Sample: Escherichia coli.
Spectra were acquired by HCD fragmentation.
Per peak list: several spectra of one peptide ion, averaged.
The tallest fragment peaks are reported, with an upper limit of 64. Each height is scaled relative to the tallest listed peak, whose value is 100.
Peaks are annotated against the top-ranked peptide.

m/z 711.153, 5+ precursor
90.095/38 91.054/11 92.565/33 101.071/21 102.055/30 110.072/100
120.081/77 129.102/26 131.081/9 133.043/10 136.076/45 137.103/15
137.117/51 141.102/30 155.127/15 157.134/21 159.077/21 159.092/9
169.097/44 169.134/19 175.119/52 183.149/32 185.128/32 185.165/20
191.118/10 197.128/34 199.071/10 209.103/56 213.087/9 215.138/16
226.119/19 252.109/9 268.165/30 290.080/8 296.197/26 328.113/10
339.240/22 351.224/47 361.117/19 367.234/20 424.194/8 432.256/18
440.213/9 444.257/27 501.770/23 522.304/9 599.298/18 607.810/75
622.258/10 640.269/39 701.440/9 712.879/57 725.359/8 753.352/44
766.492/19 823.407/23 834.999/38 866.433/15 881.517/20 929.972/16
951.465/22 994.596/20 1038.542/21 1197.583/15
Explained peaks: 175.119 y1 +R, 432.256 y3 +KE, 701.440 y5 +LR, 351.224 y5 2+, 444.257 y7 2+ +AD, 501.770 y8 2+ +D, 607.810 y10 2+ +PD, 712.879 y12 2+ +PL, 209.103 b2 +HA, 424.194 b4 +TN, 640.269 b6 +SE, 753.352 b7 +L, 866.433 b8 +L, 1197.583 y10-NH3, 599.298 y10-NH3 2+, 622.258 b6-H2O, 725.359 a7, 131.081 internal-TG-CO, 159.077 internal-TG, 213.087 internal-PD, 226.119 internal-QP, 290.080 internal-C(+57.02)E, 328.113 internal-PDD, 361.117 internal-C(+57.02)EA, 101.071 Imm-Q, 102.055 Imm-E, 110.072 Imm-H, 120.081 Imm-F, 133.043 Imm-C(cam)
Interpretation: HATNSELLC(+57.02)EAFLHAFTGQPLPDDADLRKER (confidence 90%)
Modifications: carbamidomethylation on C9
Calculated monoisotopic mass: 3550.7263 Da
Intensity explained: 51%
From protein: Met repressor (metJ, P0A8U6)
Residues: 51-81
Taxon: Escherichia coli